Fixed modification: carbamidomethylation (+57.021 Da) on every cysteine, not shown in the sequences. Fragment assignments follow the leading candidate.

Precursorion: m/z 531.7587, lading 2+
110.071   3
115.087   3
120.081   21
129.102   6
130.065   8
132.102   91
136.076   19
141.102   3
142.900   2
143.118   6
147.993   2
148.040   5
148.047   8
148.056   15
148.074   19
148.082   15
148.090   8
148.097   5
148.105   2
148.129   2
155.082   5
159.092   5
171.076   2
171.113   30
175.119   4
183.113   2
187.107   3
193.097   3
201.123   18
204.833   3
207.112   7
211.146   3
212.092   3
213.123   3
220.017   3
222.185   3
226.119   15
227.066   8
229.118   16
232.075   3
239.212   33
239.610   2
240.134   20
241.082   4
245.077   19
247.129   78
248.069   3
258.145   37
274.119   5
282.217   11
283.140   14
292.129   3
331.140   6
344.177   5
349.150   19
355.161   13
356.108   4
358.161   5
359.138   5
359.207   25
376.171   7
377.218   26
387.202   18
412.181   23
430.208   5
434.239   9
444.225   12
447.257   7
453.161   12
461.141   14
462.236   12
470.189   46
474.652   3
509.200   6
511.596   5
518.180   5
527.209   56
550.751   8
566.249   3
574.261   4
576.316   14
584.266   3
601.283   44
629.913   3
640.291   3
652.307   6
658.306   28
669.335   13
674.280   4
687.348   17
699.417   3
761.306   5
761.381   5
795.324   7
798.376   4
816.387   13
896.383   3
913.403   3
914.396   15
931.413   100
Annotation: 132.102 -> y1, 247.129 -> y2, 376.171 -> y3, 601.283 -> y5, 658.306 -> y6, 171.113 -> b2, 258.145 -> b3, 462.236 -> b5, 687.348 -> b7, 816.387 -> b8, 931.413 -> b9, 229.118 -> y2-H2O, 358.161 -> y3-H2O, 640.291 -> y6-H2O, 240.134 -> b3-H2O, 387.202 -> b4-H2O, 444.225 -> b5-H2O, 669.335 -> b7-H2O, 798.376 -> b8-H2O, 913.403 -> b9-H2O, 914.396 -> b9-NH3, 143.118 -> a2, 434.239 -> a5, 155.082 -> int(GP), 226.119 -> int(PQ), 227.066 -> int(ED-H2O), 245.077 -> int(ED), 274.119 -> int(GSF-H2O), 283.140 -> int(GPQ), 292.129 -> int(GSF), 349.150 -> int(GSFG), 355.161 -> int(PQE), 412.181 -> int(GPQE), 430.208 -> int(FGPQ), 470.189 -> int(PQED), 120.081 -> imm F
Peptide call: IGSFGPQEDL (secure)
PTMs: none; Calculated monoisotopic mass: 1061.5029 Da; Precursor mass error: -0.1 ppm; Intensity explained: 61%; Bonds covered: 7 of 9; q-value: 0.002; Protein match: Acetyl-CoA carboxylase 1 (ACACA, Q13085); Location: 1688-1697; Taxon: Homo sapiens

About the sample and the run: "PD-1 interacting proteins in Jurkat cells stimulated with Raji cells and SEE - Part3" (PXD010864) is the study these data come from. Sample from Homo sapiens. Proteins were subjected to digestion with trypsin. The peptides were measured on Orbitrap Fusion Lumos. Fragment peaks have been charge-reduced to 1+ wherever their charge could be determined.